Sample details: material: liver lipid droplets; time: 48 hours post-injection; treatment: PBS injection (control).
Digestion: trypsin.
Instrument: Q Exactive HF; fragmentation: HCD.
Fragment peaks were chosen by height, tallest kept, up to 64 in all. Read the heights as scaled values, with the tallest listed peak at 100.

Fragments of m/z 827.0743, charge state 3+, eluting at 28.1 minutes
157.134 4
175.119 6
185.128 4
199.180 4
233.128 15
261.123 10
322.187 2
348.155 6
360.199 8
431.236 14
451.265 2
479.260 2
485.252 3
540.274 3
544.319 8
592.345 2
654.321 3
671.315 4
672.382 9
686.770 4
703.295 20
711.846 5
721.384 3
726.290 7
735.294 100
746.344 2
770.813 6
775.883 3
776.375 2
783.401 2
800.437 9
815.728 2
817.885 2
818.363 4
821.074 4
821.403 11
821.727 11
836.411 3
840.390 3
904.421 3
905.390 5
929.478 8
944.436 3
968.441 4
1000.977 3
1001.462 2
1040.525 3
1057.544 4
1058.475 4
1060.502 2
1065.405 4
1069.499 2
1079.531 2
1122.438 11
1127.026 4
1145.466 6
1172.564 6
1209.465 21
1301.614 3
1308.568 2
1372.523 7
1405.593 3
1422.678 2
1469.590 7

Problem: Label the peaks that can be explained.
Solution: 175.119 y1, 360.199 y3, 431.236 y4, 544.319 y5, 672.382 y6, 800.437 y7, 929.478 y8, 1057.544 y9, 1172.564 y10, 1301.614 y11, 944.436 y16²⁺, 1000.977 y17²⁺, 1069.499 y18²⁺, 1127.026 y19²⁺, 479.260 b4, 592.345 b5, 721.384 b6, 836.411 b7, 1079.531 b9, 540.274 b9²⁺, 654.321 b11²⁺, 1422.678 b12, 711.846 b12²⁺, 775.883 b13²⁺, 840.390 b14²⁺, 904.421 b15²⁺, 968.441 b16²⁺, 1060.502 b18²⁺, 783.401 y7-NH3, 1040.525 y9-NH3, 199.180 a2, 451.265 a4, 821.074 prec-H2O³⁺, 821.403 prec-NH3³⁺

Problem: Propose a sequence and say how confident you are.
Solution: LLDHLEDKDVEDQEQQIAGQR, very high, 99%

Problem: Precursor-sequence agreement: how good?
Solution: Using the theoretical m/z of 827.0735, one obtains an error of +1.0 ppm.

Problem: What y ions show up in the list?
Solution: y1, y3, y4, y5, y6, y7, y8, y9, y10, y11, y16, y17, y18 and y19.

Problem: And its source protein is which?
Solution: Endoplasmic reticulum lectin (os9, A0A8D2ZK92), residues 532 to 552 (shared; other genes: 2).